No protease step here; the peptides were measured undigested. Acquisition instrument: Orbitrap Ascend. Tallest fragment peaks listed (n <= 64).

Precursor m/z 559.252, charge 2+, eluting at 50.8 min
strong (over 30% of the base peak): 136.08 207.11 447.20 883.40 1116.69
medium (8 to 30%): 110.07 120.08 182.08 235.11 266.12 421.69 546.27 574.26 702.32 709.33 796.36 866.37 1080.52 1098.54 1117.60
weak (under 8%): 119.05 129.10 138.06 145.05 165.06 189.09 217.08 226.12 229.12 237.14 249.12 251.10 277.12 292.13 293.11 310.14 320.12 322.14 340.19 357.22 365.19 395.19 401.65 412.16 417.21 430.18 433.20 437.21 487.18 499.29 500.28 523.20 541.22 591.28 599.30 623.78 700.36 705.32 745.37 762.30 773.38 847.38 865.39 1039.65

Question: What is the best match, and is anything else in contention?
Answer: AYSSYVHQY (prob. 99%)

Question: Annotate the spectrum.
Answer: 182.08 y1, 310.14 y2, 447.20 y3, 546.27 y4, 709.33 y5, 796.36 y6, 883.40 y7, 235.11 b2, 322.14 b3, 292.13 y2-H2O, 293.11 y2-NH3, 865.39 y7-H2O, 866.37 y7-NH3, 433.20 y7-H2O²⁺, 207.11 a2, 237.14 int. VH, 251.10 int. YS, 266.12 int. HQ, 365.19 int. VHQ, 437.21 int. SSYV, 110.07 immonium H, 136.08 immonium Y

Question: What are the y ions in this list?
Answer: y1, y2, y3, y4, y5, y6 and y7.

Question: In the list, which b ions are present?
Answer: b2 and b3.

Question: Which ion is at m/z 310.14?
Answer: The peak at m/z 310.14 is y2: the last 2 residues (QY), charge 1+.

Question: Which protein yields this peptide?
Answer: Amyloid protein-binding protein 2 (APPBP2, Q92624), residues 337 to 345.